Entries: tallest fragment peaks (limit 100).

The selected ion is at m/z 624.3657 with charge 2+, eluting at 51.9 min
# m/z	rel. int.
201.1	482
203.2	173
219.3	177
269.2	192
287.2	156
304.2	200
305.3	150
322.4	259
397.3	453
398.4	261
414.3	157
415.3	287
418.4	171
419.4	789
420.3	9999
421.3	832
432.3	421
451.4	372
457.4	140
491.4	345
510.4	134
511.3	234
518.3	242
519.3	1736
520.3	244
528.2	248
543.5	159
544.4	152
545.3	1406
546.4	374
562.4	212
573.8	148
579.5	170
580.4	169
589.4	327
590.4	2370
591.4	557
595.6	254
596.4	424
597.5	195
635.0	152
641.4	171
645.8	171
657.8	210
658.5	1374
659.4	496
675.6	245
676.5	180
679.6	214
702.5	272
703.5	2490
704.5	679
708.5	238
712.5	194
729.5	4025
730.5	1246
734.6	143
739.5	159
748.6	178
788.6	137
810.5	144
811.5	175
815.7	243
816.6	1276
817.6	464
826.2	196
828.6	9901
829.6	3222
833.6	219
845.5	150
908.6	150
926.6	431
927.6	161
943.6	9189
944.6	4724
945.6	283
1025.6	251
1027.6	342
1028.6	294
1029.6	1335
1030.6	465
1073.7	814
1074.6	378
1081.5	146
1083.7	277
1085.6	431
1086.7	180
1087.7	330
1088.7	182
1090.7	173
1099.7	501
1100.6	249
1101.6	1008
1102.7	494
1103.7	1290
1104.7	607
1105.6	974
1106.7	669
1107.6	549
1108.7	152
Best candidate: (+304.21)-DVALLQER (near certain, 99%)
Modifications: an iTRAQ 8-plex tag on the N-terminus
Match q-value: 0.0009
Neutral mass: 1246.717 Da
Peak annotations: b1 = 420.3; y7 = 828.6; y6 = 729.5; y7 M+1 = 829.6; b4 = 703.5; b3 = 590.4; b2 = 519.3; y4 = 545.3; y5 = 658.5; b5 = 816.6; y6 M+1 = 730.5; b1 M+1 = 421.3; b7 = 1073.7; b4 M+1 = 704.5; b3 M+1 = 591.4; y5 M+1 = 659.4; b5 M+1 = 817.6; b6-H2O = 926.6; y3 = 432.3; b7 M+1 = 1074.6; y4 M+1 = 546.4; a2 = 491.4; b2 M+1 = 520.3; a3 = 562.4

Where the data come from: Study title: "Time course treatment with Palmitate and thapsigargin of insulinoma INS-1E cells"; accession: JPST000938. Sample source (organism): Rattus rattus. Experimental condition: material: INS-1E insulinoma cells; strain: INS-1E. Proteins were subjected to digestion with trypsin. Mass spectrometer LTQ Orbitrap Velos, fragmentation CID. Fragment m/z values are accurate only to about 0.5.